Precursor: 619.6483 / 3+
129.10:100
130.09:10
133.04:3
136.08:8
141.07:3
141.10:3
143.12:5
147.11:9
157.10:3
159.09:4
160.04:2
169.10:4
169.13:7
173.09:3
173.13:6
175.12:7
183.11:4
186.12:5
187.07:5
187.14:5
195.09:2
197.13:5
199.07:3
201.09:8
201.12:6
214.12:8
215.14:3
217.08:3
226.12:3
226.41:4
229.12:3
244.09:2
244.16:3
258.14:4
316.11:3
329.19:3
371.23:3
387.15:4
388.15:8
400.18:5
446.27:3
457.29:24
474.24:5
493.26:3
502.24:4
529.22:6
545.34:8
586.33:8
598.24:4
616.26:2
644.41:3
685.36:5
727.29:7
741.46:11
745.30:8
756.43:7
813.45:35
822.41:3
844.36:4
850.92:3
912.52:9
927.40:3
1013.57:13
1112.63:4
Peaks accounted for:
| m/z | ion |
|---|---|
| 129.10 | a1 |
| 130.09 | y1-NH3 |
| 147.11 | y1 |
| 157.10 | b1 |
| 173.13 | internal-VT-CO |
| 183.11 | internal-VT-H2O |
| 186.12 | a2 |
| 187.07 | internal-GE |
| 199.07 | internal-ES-H2O |
| 201.12 | internal-VT |
| 214.12 | b2 |
| 217.08 | internal-ES |
| 229.12 | internal-EV |
| 244.09 | internal-GGE |
| 258.14 | internal-TVG |
| 316.11 | internal-GEE |
| 400.18 | b4 |
| 457.29 | y4 |
| 529.22 | b5 |
| 586.33 | y5 |
| 598.24 | b6-H2O |
| 616.26 | b6 |
| 727.29 | b7-H2O |
| 745.30 | b7 |
| 756.43 | y7 |
| 813.45 | y8 |
| 822.41 | y16++ |
| 844.36 | b8 |
| 850.92 | y17++ |
| 912.52 | y9 |
| 927.40 | b9-H2O |
| 1013.57 | y10 |
| 1112.63 | y11 |
Putative peptide: [Carbamidomethyl]-VGGEESEVTVGGLEPGRK
How sure: 70%
Also possible: something else (confidence 30%)
Precursor neutral mass: 1855.923 Da

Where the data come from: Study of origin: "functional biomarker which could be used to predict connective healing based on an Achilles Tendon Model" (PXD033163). The sample was prepared from Homo sapiens. Experimental condition: material: Achilles tendon biopsy; clinical group: acute Achilles tendon rupture; method: C18 nanoLC, Q Exactive HF, data-dependent HCD. Digest: trypsin. Frag. method: HCD.